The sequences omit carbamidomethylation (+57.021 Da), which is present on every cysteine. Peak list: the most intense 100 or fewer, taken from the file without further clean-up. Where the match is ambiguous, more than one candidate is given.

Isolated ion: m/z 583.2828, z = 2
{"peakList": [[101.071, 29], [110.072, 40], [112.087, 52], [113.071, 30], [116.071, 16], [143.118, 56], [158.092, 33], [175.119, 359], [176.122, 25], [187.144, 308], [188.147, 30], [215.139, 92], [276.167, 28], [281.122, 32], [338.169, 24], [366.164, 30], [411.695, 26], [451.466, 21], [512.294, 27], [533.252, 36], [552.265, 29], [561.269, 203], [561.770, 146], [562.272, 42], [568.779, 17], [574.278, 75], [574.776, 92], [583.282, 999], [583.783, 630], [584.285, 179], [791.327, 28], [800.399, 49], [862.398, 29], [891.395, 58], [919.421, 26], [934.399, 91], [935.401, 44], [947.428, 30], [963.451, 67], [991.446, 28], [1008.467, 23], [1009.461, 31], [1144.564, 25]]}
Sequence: TLESSNHVTR and a sodium ion in place of a proton (+21.982 Da), position not fixed by the fragments
Probability correct: 0.90
Protein match: Alpha-2-macroglobulin (A2M, F6RI47)
Organism: Equus caballus
Precursor neutral mass: 1164.551 Da
Identified fragments:
* 110.072 = Imm-H
* 112.087 = Imm-R-NH3
* 158.092 = y_1-NH3
* 175.119 = y_1
* 176.122 = y_1 isotope
* 187.144 = a_2
* 188.147 = a_2 isotope
* 215.139 = b_2
* 276.167 = y_2
* 338.169 = a_3
* 366.164 = b_3
* 512.294 = y_4
* 574.278 = prec-H2O++
* 574.776 = prec-H2O++ isotope
* 583.282 = prec++
* 583.783 = prec++ isotope
* 584.285 = prec++ 2nd isotope
* 791.327 = b_7
* 800.399 = y_7
* 934.399 = y_8-NH3
* 935.401 = y_8-NH3 isotope
* 963.451 = a_9
* 991.446 = b_9

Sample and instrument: Organism: Equus caballus. Sample conditions: material: synovial fluid; extract: native (no depletion). enzyme=trypsin. Instrument for these spectra: Q Exactive.